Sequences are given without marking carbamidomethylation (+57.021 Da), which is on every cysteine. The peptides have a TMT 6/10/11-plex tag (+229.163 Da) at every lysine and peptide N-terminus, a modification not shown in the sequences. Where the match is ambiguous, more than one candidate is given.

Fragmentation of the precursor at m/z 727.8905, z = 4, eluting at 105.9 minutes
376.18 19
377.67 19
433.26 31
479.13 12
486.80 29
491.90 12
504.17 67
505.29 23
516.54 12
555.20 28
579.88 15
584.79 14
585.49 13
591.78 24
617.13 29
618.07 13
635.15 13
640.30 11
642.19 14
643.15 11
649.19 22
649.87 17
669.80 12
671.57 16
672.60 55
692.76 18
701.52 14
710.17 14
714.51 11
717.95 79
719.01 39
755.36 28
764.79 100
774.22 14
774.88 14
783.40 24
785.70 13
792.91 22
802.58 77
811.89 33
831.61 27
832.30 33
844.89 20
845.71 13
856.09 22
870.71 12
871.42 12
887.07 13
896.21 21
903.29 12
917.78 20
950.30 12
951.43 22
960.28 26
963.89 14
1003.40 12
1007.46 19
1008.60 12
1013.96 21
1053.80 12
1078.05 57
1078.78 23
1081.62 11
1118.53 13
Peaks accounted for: 376.18: y1 +K, 504.17: y2 +Q, 617.13: y3 +L, 717.95: y9^2+, 832.30: y11^2+ +DL, 1003.40: y14^2+ +SQQ, 1053.80: y15^2+ +T, 555.20: b3 +ILV, 642.19: b4 +S, 903.29: b6 +CT, 1118.53: b8 +SQ, 870.71: b13^2+, 963.89: b14^2+ +W, 1078.05: b16^2+ +VE, 764.79: b17^3+ +H, 802.58: b18^3+ or b5, 505.29: y2 iso1, 618.07: y3 iso1
Best hit: ILVSCTSQQDLHEWVEHLQK
Assignment confidence: 99%
Chemical formula: C123[13C]8H208N32[15N]2O38S
Mass error: +0.4 ppm
Bonds covered: 13 of 19
Source protein: Rho guanine nucleotide exchange factor 7 (Arhgef7, Q9ES28)
Protein positions: 535-554
Taxon: Mus musculus

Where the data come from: Species sampled: Mus musculus. Digestion of the proteins employed trypsin. For these spectra the fragmentation method was CID. The fragment scans are low resolution (about ±0.5 m/z).